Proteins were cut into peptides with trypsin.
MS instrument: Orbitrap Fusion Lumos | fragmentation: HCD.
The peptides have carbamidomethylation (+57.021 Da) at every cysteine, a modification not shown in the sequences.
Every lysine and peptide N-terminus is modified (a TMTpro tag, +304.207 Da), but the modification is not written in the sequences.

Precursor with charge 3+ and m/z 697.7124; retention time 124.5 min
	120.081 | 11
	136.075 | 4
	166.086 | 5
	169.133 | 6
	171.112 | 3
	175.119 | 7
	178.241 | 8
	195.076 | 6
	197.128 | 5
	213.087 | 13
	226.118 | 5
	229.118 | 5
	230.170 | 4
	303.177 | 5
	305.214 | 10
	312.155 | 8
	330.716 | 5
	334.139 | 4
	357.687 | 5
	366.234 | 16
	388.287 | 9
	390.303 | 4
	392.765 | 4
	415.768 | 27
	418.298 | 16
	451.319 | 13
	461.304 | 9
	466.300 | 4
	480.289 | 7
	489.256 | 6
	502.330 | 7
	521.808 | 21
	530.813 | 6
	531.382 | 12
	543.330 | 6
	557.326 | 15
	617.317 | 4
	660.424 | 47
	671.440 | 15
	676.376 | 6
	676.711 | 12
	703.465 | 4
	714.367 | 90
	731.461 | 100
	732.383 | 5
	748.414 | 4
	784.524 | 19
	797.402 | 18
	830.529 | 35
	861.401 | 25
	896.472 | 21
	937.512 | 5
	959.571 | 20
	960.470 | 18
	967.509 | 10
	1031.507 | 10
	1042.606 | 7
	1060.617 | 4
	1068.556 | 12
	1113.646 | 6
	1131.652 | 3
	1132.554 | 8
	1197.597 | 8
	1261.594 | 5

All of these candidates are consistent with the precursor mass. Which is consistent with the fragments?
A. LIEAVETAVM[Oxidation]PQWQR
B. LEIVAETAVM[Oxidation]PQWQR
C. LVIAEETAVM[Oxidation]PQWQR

Option A, LIEAVETAVM[Oxidation]PQWQR. Matched b and y ions per candidate: 19 for A, 17 for B and 16 for C.

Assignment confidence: very high, 99%
Interpreted peaks:
731.46 b4
714.37 y5
660.42 b3
830.53 b5
861.40 y6
896.47 y7-64
959.57 b6
797.40 y6-64
960.47 y7
418.30 b1
531.38 b2
1068.56 y9-64
676.71 precursor-64(3+)+i
967.51 y8-64
1031.51 y8
305.21 cleaved tag
1197.60 y10-64
1132.55 y9
175.12 y1
1042.61 b7-18
489.26 y3
676.38 precursor-64(3+)
1113.65 b8-18
229.12 int VE
1261.59 y10
357.69 y5(2+)
226.12 int PQ
303.18 y2
390.30 a1
703.47 a4
1060.62 b7
617.32 y4
1131.65 b8
171.11 int AV